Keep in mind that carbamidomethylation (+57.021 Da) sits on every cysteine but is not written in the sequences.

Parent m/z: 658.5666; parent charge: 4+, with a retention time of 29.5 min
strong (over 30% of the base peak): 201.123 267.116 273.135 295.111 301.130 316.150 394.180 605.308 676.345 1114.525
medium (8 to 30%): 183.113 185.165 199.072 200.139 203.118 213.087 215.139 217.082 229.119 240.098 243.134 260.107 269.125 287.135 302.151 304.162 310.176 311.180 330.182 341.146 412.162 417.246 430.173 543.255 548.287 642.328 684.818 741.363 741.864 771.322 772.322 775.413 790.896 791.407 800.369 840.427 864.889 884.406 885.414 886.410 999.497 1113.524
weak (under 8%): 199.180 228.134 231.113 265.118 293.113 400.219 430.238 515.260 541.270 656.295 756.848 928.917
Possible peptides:
#1 HYEIVFM[Oxidation]VHPDQSEQVAGMIER (99%)
Modified residues: oxidation on M7
Chemical formula: C115H175N31O36S2
Explained intensity: 59%
Order not fixed by the main ion series: H1-Y2, F6-Q12, E21-R22
Interpreted peaks: 199.07 = internal SE-H2O, 200.14 = internal QV-CO, 213.09 = internal PD, 215.14 = internal EI-CO, 217.08 = internal SE, 228.13 = internal QV, 243.13 = internal EI, 260.11 = internal AGM, 265.12 = internal YE-CO, 267.12 = internal FM[Oxidation]-CO, 273.14 = a2, 287.14 = y2-NH3, 293.11 = internal YE, 295.11 = internal FM[Oxidation], 301.13 = b2, 302.15 = internal GMI, 304.16 = y2, 341.15 = internal PDQ, 394.18 = internal VFM[Oxidation], 400.22 = y3-NH3, 412.16 = b3-H2O, 417.25 = y3, 430.17 = b3, 515.26 = a4, 543.26 = b4, 548.29 = y4, 605.31 = y5, 642.33 = b5, 676.35 = y6, 756.85 = b12^2, 775.41 = y7, 800.37 = b13^2, 864.89 = b14^2, 928.92 = b15^2

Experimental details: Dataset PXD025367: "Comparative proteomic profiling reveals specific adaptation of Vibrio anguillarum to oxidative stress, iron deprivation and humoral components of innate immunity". Organism of origin: Vibrio anguillarum. The digestion used trypsin. Acquisition details: instrument Q Exactive, fragmentation HCD.